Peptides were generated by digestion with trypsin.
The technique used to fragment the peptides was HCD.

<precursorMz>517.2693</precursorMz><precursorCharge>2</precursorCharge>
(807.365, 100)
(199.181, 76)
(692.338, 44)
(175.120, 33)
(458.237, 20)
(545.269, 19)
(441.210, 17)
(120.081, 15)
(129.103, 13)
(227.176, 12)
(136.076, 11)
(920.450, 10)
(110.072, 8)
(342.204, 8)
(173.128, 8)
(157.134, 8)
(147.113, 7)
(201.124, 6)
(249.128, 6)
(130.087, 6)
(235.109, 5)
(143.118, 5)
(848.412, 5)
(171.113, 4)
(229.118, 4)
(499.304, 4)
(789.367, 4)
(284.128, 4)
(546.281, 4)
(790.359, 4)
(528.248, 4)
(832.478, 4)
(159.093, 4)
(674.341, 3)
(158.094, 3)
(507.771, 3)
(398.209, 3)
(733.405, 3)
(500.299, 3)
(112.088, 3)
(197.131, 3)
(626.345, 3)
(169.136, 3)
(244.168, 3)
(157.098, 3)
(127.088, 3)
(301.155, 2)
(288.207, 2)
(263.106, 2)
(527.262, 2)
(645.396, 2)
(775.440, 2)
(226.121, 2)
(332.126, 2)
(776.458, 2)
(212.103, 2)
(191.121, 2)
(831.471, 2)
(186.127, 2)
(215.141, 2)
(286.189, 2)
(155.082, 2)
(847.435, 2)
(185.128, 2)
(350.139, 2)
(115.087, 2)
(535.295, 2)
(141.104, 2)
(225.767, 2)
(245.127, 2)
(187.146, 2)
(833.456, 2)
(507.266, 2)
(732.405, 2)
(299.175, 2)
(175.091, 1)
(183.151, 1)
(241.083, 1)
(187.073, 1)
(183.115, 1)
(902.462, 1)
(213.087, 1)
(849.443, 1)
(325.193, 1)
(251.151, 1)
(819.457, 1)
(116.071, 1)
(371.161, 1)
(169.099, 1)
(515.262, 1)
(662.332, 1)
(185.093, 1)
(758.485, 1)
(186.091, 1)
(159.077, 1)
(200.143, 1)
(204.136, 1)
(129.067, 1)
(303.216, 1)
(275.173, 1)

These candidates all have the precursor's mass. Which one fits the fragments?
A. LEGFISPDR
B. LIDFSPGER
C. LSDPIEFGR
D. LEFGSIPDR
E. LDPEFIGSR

Best fit: B
Matched ions (b and y): 2 for A, 8 for B, 3 for C, 2 for D and 3 for E.

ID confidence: 99%
Peaks accounted for: [(175.120, "y1 +R"), (458.237, "y4 +PGE"), (545.269, "y5 +S"), (692.338, "y6 +F"), (807.365, "y7 +D"), (920.450, "y8 +I"), (227.176, "b2 +LI"), (342.204, "b3 +D"), (158.094, "y1-NH3"), (441.210, "y4-NH3"), (527.262, "y5-H2O"), (528.248, "y5-NH3"), (199.181, "a2"), (127.088, "internal PG-CO"), (155.082, "internal PG"), (157.098, "internal SP-CO"), (159.077, "internal GE-CO"), (185.093, "internal SP"), (187.073, "internal GE"), (201.124, "internal ID-CO"), (229.118, "internal ID"), (235.109, "internal FS"), (112.088, "immonium R-NH3"), (120.081, "immonium F")]